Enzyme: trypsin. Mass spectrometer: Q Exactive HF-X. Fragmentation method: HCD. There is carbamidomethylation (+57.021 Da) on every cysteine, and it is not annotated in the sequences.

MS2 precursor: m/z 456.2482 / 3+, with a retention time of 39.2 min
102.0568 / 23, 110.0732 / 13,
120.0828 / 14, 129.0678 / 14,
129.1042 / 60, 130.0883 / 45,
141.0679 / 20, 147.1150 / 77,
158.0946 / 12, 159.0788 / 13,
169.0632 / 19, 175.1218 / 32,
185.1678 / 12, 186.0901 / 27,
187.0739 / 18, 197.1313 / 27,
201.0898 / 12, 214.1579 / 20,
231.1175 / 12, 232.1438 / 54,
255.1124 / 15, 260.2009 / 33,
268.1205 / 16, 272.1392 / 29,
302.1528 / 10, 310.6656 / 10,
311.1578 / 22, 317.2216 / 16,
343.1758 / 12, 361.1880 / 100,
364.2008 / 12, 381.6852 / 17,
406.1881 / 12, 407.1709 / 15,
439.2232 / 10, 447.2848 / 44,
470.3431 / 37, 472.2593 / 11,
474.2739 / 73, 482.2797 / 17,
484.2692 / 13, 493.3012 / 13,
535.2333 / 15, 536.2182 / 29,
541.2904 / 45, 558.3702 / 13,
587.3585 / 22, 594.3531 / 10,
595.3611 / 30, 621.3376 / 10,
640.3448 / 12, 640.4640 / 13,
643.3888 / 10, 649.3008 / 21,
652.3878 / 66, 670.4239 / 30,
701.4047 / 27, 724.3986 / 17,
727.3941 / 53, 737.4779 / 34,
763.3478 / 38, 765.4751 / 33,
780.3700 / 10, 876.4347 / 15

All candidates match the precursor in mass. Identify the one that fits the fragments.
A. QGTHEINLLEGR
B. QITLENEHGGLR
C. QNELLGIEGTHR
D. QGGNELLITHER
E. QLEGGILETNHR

Answer: A

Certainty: firm
What each peak is: 102.0568 (imm E), 110.0732 (imm H), 158.0946 (a2), 169.0632 (b2-17), 175.1218 (y1), 186.0901 (b2), 232.1438 (y2), 268.1205 (b5-18^2), 343.1758 (y3-18), 361.1880 (y3), 381.6852 (b7-18^2), 406.1881 (b4-18), 407.1709 (b4-17), 474.2739 (y4), 535.2333 (b5-18), 536.2182 (b5-17), 587.3585 (y5), 649.3008 (b6-17), 701.4047 (y6), 763.3478 (b7-17), 780.3700 (b7), 876.4347 (b8-17)